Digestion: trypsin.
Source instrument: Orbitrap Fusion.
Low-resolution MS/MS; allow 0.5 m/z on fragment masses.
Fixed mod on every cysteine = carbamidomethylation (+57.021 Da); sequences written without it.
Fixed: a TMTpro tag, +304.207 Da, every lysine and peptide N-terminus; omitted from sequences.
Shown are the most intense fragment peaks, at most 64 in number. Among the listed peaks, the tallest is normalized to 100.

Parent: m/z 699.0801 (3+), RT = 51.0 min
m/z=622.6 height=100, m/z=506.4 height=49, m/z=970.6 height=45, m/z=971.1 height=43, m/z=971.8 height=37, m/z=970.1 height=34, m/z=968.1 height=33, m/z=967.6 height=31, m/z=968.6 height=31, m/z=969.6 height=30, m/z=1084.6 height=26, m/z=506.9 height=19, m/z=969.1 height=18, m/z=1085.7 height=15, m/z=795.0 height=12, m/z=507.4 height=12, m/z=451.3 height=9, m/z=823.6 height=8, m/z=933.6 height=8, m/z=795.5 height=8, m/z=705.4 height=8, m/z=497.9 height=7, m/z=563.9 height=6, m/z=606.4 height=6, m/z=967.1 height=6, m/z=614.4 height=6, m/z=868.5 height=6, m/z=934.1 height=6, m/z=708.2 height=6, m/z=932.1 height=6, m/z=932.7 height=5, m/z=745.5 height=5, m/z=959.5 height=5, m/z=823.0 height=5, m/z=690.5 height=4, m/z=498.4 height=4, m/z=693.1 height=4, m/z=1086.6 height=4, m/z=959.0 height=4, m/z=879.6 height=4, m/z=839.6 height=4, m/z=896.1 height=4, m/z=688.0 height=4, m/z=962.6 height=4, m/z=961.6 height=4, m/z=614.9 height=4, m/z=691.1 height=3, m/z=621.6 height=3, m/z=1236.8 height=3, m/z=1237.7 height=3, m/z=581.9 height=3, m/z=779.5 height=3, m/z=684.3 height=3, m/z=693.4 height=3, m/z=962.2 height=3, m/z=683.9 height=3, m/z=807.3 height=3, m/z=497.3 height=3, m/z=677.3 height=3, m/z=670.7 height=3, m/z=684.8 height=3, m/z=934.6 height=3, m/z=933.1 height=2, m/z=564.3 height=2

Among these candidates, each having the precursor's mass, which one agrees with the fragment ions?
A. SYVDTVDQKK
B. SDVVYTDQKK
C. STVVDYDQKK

SDVVYTDQKK, labeled B. How many b and y ions does each candidate match? 6 for A, 13 for B and 7 for C.

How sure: 99%
Identified fragments: 451.3 y1, 506.4 y3^2, 614.4 y5^2, 745.5 y7^2, 795.0 y8^2, 606.4 b3, 705.4 b4, 868.5 b5, 1084.6 b7, 823.0 b9^2, 1085.7 b7 13C